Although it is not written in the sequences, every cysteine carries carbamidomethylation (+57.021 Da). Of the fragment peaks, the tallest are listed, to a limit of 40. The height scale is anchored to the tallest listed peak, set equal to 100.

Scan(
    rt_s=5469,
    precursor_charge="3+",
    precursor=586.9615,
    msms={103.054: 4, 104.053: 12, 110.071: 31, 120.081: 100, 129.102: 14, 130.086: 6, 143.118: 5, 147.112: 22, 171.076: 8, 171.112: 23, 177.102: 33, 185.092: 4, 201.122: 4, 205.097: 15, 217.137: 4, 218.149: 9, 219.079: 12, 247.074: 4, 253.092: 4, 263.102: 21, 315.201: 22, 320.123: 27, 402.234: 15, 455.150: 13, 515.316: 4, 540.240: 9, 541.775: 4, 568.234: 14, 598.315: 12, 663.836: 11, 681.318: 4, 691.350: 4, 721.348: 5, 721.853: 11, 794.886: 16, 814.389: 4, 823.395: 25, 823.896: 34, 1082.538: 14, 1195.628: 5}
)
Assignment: IGFDMLSDDHILSPAK 99%
Molecular formula: C78H123N19O25S
Mass error: -1.8 ppm
Intensity explained: 90%
Order not shown by the fragments: S7-I11
Peaks accounted for:
120.081: F immonium
823.896: y15++ isotope
177.102: internal-GF-CO
110.071: H immonium
320.123: internal-GFD
823.395: y15++
171.112: b2
147.112: y1
315.201: y3
263.102: internal-FD
794.886: y14++
205.097: internal-GF
402.234: y4
1082.538: y10
129.102: y1-H2O
455.150: internal-SDDH
104.053: M immonium
598.315: y11++
219.079: internal-DM-CO
663.836: y12++
218.149: y2
130.086: y1-NH3
143.118: a2
1195.628: y11
721.348: y13++
541.775: y10++
247.074: internal-DM
253.092: internal-DH
185.092: internal-SP
814.389: y15-H2O++
515.316: y5
201.122: y2-NH3

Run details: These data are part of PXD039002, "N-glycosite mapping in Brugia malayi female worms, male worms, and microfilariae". The analysed material came from Brugia malayi. Conditions of this sample: material: whole worms; time: adult female; treatment: PNGase F deglycosylation in 18O water; extract: total tryptic peptides (no enrichment). The enzyme used for digestion was trypsin. Acquisition: HCD on Q Exactive.